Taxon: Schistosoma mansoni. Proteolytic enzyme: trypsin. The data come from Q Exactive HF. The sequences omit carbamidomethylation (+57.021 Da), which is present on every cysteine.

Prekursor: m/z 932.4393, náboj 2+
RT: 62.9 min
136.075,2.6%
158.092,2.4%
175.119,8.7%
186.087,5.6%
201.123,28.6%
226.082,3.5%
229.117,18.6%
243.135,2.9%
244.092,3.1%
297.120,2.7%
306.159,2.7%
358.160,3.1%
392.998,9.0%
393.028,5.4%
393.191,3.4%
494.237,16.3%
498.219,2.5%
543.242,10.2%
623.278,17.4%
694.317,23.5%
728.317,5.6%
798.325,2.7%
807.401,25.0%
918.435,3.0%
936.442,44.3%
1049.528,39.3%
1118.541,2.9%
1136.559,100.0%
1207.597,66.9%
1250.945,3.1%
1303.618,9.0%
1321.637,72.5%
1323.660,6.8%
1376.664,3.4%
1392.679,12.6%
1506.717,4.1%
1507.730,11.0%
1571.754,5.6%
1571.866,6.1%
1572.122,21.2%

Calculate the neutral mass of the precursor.
First m/z − 1.00728, then × 2: 1862.864 Da.

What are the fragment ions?
158.092 is y1-17 | 175.119 is y1 | 186.087 is NA internal | 201.123 is a2 | 226.082 is EN-18 internal | 229.117 is b2 | 243.135 is LE internal | 244.092 is EN internal | 306.159 is y2 | 358.160 is b3 | 393.191 is y3 | 494.237 is y4 | 543.242 is b5 | 623.278 is y5 | 694.317 is y6 | 728.317 is b7 | 798.325 is b8-17 | 807.401 is y7 | 918.435 is y8-18 | 936.442 is y8 | 1049.528 is y9 | 1118.541 is y10-18 | 1136.559 is y10 | 1207.597 is y11 | 1303.618 is y12-18 | 1321.637 is y12 | 1392.679 is y13 | 1506.717 is y14

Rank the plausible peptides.
DLENANASLELAETSMR (0.99)